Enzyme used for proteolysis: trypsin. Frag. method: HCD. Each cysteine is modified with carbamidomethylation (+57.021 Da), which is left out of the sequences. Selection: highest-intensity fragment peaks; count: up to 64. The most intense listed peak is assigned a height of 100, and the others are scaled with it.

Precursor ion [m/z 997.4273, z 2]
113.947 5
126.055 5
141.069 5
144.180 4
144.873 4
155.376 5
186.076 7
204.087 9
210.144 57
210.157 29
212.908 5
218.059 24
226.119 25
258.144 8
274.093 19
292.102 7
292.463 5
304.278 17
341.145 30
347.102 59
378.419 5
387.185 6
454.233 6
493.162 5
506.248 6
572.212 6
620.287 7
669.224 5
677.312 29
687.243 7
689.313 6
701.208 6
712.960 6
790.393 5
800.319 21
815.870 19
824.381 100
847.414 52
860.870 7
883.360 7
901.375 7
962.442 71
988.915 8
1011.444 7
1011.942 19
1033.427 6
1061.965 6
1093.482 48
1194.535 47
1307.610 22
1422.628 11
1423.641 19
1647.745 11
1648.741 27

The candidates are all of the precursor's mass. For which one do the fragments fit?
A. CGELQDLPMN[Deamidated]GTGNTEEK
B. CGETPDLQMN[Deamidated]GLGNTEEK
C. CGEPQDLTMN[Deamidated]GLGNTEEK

C, CGEPQDLTMN[Deamidated]GLGNTEEK.

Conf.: very high, 99%
Peak labels: y4 506.248, y5 620.287, y6 677.312, y7 790.393, y8 847.414, y9 962.442, y10 1093.482, y11 1194.535, y12 1307.610, y13 1422.628, y15 1647.745, y15 2+ 824.381, b2 218.059, b3 347.102, b5 572.212, b6 687.243, b7 800.319, b8 901.375, y2-H2O 258.144, y3-H2O 387.185, y15-NH3 2+ 815.870, b6-H2O 669.224, b8-H2O 883.360, prec-NH3 2+ 988.915, int. PQ 226.119, int. PQD 341.145, y13 isotope 1423.641